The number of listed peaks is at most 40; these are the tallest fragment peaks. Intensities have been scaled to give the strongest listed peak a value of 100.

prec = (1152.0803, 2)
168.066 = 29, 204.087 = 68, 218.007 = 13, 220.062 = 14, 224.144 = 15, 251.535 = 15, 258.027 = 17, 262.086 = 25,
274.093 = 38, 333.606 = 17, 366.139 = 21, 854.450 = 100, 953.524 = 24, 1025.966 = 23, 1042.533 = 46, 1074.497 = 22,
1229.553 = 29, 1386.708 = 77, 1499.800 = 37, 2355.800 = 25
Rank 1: TC(cam)PSISSAISSAVTSPPVGNQSR, probability 0.60 or none of these, probability 0.40
Explained peaks: 262.086 is b2 | 854.450 is y8 | 1042.533 is y10 | 1386.708 is y14 | 1499.800 is y15

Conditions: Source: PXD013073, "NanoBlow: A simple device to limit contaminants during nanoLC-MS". Species: Mus musculus. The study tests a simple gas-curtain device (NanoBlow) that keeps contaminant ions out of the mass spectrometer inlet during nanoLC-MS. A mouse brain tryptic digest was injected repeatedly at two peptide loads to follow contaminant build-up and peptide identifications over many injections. Protein cleavage by trypsin. Acquired on Q Exactive with HCD.